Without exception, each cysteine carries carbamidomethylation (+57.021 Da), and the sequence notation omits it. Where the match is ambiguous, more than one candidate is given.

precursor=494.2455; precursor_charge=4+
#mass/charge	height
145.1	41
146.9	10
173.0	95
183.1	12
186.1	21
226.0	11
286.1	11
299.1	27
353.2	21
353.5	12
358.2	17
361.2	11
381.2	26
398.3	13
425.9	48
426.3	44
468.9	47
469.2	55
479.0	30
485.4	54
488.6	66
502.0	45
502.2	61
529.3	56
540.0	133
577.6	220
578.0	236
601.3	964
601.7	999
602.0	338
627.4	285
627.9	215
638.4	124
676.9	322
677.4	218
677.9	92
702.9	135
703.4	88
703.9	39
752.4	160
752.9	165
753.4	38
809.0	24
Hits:
#1 TAANLVEAFHGESMANRR (0.90)
Elemental formula: C82H132N28O27S
Calculated monoisotopic mass: 1972.9537 Da
Error: -0.4 ppm
Source protein: Rubrerythrin (BAE27_10425, A0A1E7Z0M3)
Position in protein: 8-25
Precursor neutral mass: 1972.953 Da
Assigned peaks: {"529.3": "y9++", "638.4": "y11++", "702.9": "y12++", "809.0": "y14++", "540.0": "y14+++", "578.0": "y15+++", "601.7": "y16+++", "173.0": "b2", "358.2": "b4", "145.1": "a2", "752.4": "y13++ or b8-H2O"}

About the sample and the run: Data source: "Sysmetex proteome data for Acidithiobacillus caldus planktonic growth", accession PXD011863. Sample species: Acidithiobacillus caldus. Experimental condition: material: planktonic cells. Enzyme: trypsin. The peptides were measured on LTQ Orbitrap Elite. MS2 resolution: low (0.5 m/z tolerance).